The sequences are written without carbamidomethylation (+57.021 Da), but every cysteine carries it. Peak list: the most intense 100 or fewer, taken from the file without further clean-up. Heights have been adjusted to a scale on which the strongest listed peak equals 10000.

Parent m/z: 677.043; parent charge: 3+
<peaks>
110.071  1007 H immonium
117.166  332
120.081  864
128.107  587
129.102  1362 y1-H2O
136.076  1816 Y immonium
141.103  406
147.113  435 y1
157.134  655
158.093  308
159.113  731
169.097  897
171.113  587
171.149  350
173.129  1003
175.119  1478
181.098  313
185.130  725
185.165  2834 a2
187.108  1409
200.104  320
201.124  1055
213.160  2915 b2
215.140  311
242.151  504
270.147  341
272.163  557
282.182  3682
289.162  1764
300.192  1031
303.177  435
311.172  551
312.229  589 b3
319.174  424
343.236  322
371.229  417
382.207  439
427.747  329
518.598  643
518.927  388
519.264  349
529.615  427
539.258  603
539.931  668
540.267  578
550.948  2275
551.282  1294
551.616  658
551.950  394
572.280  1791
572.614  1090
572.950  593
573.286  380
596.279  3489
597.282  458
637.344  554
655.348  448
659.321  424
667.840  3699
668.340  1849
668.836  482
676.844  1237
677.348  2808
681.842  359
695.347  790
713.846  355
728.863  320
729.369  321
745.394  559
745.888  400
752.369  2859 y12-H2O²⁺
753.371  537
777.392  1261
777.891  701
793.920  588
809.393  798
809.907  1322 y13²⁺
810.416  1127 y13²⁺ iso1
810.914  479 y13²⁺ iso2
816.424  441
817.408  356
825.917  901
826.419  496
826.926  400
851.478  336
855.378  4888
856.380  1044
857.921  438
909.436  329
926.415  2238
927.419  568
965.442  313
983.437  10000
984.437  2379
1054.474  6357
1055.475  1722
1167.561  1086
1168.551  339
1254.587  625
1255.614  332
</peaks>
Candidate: VLVVPAENYDYQILHKK - 90%
Modified residues: none
Formula: C95H149N23O26
Monoisotopic mass: 2028.1044 Da
Matched intensity: 15%
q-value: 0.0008
Protein: Laminin subunit alpha-3 (LAMA3, Q16787)
Neutral mass: 2028.107 Da

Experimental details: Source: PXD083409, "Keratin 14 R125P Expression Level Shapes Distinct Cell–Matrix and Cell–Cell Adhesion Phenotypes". The material is from Homo sapiens. Recorded for this sample: material: integrin adhesion complexes from keratinocytes; time: 72 h culture; extract: DTBP-crosslinked integrin adhesion complex isolation, in-gel trypsin digestion. Protease used: trypsin. Spectrometer: Q Exactive HF.